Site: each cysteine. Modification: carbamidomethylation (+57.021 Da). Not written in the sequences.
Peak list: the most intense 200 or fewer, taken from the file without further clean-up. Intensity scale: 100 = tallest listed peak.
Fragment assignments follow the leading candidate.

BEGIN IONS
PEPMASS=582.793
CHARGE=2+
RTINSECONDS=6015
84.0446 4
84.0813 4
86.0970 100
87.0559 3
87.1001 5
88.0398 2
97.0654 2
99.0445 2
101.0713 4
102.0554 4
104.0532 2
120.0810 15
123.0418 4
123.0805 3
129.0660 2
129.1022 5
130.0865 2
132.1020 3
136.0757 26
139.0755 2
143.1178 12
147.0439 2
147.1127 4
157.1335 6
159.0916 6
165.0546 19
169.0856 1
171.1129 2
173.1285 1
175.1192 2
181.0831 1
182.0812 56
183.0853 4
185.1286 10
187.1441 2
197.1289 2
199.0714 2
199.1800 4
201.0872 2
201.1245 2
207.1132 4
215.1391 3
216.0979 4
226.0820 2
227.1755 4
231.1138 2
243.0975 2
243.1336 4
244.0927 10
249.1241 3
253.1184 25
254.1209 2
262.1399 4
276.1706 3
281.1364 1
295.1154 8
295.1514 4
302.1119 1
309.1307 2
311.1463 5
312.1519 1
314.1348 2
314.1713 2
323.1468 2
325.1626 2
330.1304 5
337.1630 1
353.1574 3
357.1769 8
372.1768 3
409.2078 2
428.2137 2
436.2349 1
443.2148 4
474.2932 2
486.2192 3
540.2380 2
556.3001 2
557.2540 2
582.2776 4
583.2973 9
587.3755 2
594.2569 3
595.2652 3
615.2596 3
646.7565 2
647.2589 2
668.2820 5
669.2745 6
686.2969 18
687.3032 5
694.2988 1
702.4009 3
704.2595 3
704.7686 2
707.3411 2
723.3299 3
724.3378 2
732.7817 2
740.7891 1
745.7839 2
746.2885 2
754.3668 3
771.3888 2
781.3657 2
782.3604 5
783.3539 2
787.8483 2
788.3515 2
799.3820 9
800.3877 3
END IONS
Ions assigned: 182.08 y1 | 253.12 y2 | 244.09 b2 | 357.18 b3 | 486.22 b4 | 615.26 b5 | 686.30 b6 | 799.38 b7 | 226.08 b2-H2O | 668.28 b6-H2O | 669.27 b6-NH3 | 781.37 b7-H2O | 782.36 b7-NH3 | 87.06 a1 | 216.10 a2 | 771.39 a7 | 157.13 internal AI-CO | 185.13 internal AI | 199.18 internal IL-CO | 201.09 internal EA | 215.14 internal EL-CO | 227.18 internal IL | 243.13 internal EL | 314.17 internal EAI | 330.13 internal EEA | 372.18 internal ELE | 443.21 internal LEEA | 84.04 imm E-H2O | 86.10 imm L/I | 102.06 imm E | 136.08 imm Y | 87.10 imm L/I iso1 | 183.09 y1 iso1 | 254.12 y2 iso1 | 687.30 b6 iso1 | 800.39 b7 iso1
Likeliest peptide: NELEEAILAY
Conf.: 99%
Theoretical neutral mass: 1163.5710 Da; Share of listed intensity explained: 62%; Backbone bonds with an ion: 8 of 9; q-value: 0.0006; Protein match: Uncharacterized protein (GL50803_008726, A8BUF3); Neutral mass: 1163.571 Da; Cleavage: one end was not made by the enzyme; Order taken from the database: N1-E2

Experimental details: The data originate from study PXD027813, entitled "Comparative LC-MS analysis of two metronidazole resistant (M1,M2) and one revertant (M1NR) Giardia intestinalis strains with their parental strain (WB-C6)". This one is from Giardia lamblia ATCC 50803. Sample details: material: trophozoite cells; medium: TYI-S-33; strain: WB-C6; genotype: parental, metronidazole sensitive. The protein sample was treated with trypsin for digestion. Fragment spectra were generated by HCD and measured on Q Exactive Plus.